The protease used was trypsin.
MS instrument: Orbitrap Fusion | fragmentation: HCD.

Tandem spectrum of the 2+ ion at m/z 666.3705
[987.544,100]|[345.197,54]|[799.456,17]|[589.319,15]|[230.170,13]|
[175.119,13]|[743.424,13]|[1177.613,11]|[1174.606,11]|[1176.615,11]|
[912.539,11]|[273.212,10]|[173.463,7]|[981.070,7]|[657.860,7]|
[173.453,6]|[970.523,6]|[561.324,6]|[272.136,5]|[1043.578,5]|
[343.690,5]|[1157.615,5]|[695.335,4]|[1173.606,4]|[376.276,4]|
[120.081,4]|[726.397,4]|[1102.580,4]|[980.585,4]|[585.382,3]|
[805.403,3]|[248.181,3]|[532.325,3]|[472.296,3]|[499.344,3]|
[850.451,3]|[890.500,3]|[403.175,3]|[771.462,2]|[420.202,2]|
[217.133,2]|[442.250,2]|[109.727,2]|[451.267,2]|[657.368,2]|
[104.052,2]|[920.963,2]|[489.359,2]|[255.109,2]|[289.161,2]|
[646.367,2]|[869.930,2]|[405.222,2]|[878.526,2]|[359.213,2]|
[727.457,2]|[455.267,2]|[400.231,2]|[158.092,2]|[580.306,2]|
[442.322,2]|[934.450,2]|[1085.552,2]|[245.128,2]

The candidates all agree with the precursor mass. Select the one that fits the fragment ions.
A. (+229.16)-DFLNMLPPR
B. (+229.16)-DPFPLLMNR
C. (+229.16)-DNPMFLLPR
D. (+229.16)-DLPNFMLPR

Option B: (+229.16)-DPFPLLMNR. Number of matched b and y ions: 4 for A, 14 for B, 4 for C and 4 for D.

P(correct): 99%
Annotation:
104.052 immonium M
120.081 immonium F
158.092 y_1-17
175.119 y_1
217.133 int. PF-28
230.170 cleaved tag
245.128 int. PF
272.136 y_2-17
289.161 y_2
345.197 b_1
403.175 y_3-17
420.202 y_3
442.250 b_2
455.267 int. PFPL
561.324 a_3
589.319 b_3
646.367 y_5
657.368 parent-18(2+)
657.860 parent-17(2+)
726.397 y_6-17
743.424 y_6
771.462 a_5
799.456 b_5
890.500 y_7
912.539 b_6
970.523 y_8-17
987.544 y_8
1043.578 b_7
1157.615 b_8